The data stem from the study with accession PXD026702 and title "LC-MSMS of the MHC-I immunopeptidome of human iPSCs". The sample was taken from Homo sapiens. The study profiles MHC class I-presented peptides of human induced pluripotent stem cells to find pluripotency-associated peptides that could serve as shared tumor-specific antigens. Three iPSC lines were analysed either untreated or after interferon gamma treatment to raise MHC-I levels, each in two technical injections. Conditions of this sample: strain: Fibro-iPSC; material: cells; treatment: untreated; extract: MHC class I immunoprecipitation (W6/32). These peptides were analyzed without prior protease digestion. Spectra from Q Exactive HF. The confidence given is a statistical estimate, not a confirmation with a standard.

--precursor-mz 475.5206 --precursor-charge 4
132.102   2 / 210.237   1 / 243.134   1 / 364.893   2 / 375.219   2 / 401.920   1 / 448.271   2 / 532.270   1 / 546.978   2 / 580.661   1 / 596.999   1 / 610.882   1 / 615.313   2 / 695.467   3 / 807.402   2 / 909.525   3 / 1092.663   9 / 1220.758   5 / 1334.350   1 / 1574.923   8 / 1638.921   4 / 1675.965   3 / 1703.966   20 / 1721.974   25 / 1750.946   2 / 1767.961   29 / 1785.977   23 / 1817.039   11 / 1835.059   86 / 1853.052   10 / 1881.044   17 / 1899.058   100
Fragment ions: 132.10 (y1), 243.13 (y2-H2O), 364.89 (b10+++), 532.27 (y4), 546.98 (b14+++), 610.88 (b11++), 615.31 (y5-CH4SO), 695.47 (b6), 807.40 (y6), 1092.66 (b10), 1220.76 (b11), 1574.92 (b14-CH4SO), 1638.92 (b14), 1703.97 (b15-CH4SO), 1721.97 (y15-CH4SO), 1750.95 (b15-NH3), 1767.96 (b15), 1785.98 (y15), 1899.06 (precursor)
Putative IDs:
1. IGRLVRPKGDKM[+15.9949]RDEL | 90%
Mass error: +0.7 ppm
Matched intensity: 63%
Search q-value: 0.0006
Observed mass: 1898.053 Da
Order not shown by the fragments: G2-R6, P7-D10, R13-D14